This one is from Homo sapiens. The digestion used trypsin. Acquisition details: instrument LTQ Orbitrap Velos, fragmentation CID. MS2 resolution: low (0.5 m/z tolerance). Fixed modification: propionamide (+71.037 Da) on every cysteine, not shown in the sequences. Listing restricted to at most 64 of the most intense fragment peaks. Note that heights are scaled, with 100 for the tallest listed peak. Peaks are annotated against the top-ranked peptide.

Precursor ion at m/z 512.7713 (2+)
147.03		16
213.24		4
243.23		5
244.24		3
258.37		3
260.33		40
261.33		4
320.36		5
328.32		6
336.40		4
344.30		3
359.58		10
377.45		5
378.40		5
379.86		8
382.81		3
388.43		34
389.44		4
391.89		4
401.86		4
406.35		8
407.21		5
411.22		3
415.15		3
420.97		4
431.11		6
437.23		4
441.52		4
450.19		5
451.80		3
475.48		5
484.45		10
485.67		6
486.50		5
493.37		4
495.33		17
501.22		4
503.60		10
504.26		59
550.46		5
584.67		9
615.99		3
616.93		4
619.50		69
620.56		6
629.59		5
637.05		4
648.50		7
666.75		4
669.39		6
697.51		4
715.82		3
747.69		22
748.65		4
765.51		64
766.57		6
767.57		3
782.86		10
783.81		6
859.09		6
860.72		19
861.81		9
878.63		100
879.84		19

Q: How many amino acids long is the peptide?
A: It has 8 residues.

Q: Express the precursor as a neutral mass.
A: 1023.528 Da, where the mass equals 2 times (m/z − 1.00728).

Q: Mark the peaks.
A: 147.03 -> y1; 260.33 -> y2; 619.50 -> y5; 406.35 -> b3; 765.51 -> b6; 878.63 -> b7; 388.43 -> b3-H2O; 648.50 -> b5-H2O; 860.72 -> b7-H2O; 378.40 -> a3; 504.26 -> precursor-H2O^2; 389.44 -> b3-H2O M+1; 620.56 -> y5 M+1; 766.57 -> b6 M+1; 861.81 -> b7-H2O M+1

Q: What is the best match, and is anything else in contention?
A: EIYPYVIQ (near certain)

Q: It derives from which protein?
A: Cytochrome c oxidase subunit 5A, mitochondrial (COX5A, P20674), residues 121 to 128.

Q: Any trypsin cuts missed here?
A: It has none.

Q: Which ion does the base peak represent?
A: The signal at m/z 878.63 corresponds to b7, namely the first 7 residues (EIYPYVI), charge 1+.